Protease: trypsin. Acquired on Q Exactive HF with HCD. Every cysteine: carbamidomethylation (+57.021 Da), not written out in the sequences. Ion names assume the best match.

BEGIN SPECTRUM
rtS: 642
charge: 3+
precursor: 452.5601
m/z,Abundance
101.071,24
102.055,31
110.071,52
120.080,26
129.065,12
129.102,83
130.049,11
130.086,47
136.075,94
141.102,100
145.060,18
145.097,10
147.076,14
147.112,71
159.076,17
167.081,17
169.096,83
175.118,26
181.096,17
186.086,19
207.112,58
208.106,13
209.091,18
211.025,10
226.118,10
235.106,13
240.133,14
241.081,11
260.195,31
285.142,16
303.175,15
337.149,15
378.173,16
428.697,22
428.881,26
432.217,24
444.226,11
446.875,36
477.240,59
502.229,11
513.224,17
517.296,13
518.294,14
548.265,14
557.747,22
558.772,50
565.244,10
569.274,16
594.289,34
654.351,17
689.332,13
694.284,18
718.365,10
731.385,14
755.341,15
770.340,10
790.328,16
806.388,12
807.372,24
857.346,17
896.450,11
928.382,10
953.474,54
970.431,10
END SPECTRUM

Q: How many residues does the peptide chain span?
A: It has 13 residues.

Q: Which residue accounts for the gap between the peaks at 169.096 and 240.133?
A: Here the gap is 71.037, a match for alanine (A) with its residue mass of 71.037.

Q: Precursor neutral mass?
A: Neutral mass: 1354.658 Da; formula: (m/z − 1.00728) × 3.

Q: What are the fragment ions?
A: 147.112 y1+ +K; 260.195 y2+ +I; 517.296 y4+ +QE; 654.351 y5+ +H; 896.450 y8+ +GGQ; 953.474 y9+ +G; 477.240 y9++; 558.772 y10++ +Y; 594.289 y11++ +A; 428.881 y12+++ +P; 169.096 b2+ +AP; 240.133 b3+ +A; 129.102 y1-H2O+; 130.086 y1-NH3+; 141.102 a2+; 186.086 internal-GQ; 207.112 internal-AY-CO; 235.106 internal-AY; 101.071 immonium Q; 102.055 immonium E; 110.071 immonium H; 136.075 immonium Y

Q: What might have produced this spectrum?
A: APAYGGGQHQEIK
Estimated probability: 99%